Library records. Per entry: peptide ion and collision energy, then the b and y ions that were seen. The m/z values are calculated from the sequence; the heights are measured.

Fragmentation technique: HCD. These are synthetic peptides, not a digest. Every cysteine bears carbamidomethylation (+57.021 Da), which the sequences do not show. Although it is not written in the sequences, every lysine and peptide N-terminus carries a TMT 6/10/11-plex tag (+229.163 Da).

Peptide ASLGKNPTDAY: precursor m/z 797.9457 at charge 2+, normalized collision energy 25
• 301.207 (5) (b1)
• 388.239 (3) (b2)
• 458.305 (3) (b5^2)
• 501.323 (4) (b3)
• 515.326 (11) (b6^2)
• 563.853 (1) (b7^2)
• 566.246 (4) (y5)
• 614.377 (8) (b8^2)
• 671.890 (100) (b9^2)
• 707.409 (23) (b10^2)
• 915.603 (1) (b5)
• 1029.646 (3) (b6)
• 1094.568 (2) (y8)
• 1294.684 (2) (y10)

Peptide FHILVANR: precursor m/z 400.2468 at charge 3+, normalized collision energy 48
• 175.119 (35) (y1)
• 257.652 (4) (b2^2)
• 289.162 (5) (y2)
• 360.199 (14) (y3)
• 377.239 (100) (b1)
• 459.267 (14) (y4)
• 514.298 (26) (b2)
• 572.352 (7) (y5)

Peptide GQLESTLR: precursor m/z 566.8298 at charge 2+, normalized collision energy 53
• 175.119 (100) (y1)
• 287.192 (39) (b1)
• 288.203 (13) (y2)
• 389.251 (4) (y3)
• 415.250 (88) (b2)
• 476.283 (10) (y4)
• 528.334 (28) (b3)
• 605.325 (2) (y5)
• 657.377 (22) (b4)
• 718.409 (1) (y6)
• 744.409 (6) (b5)